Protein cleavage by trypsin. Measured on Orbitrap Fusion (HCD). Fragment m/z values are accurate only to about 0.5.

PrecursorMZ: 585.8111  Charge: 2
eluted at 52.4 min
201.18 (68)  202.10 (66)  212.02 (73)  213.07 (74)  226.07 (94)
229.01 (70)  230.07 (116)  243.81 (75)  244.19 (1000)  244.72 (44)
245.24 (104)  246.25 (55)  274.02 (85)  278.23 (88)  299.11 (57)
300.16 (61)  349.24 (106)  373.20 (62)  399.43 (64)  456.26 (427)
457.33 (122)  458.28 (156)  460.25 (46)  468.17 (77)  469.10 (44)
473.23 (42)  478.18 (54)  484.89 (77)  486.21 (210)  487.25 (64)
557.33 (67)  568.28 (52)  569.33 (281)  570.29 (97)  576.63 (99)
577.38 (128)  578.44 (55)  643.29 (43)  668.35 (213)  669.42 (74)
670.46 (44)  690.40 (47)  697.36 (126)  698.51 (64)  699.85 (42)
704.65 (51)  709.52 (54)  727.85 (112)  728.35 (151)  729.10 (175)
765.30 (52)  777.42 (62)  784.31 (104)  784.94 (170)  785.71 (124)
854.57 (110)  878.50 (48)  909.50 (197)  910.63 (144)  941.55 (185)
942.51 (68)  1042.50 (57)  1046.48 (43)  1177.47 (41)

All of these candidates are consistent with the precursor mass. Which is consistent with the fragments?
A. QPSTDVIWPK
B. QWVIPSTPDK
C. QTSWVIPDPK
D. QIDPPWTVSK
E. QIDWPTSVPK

QTSWVIPDPK, candidate C.

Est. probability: 99%
Peak identities:
- 212.02: b2-H2O
- 213.07: b2-NH3
- 226.07: y2-H2O
- 230.07: b2
- 244.19: y2
- 299.11: b3-H2O
- 300.16: b3-NH3
- 456.26: y4
- 457.33: y4 M+1
- 486.21: b4-NH3
- 487.25: b4-NH3 M+1
- 569.33: y5
- 570.29: y5 M+1
- 576.63: prec-H2O++
- 668.35: y6
- 669.42: y6 M+1
- 697.36: b6-H2O
- 854.57: y7
- 909.50: b8-H2O
- 910.63: b8-H2O M+1
- 941.55: y8
- 942.51: y8 M+1
- 1042.50: y9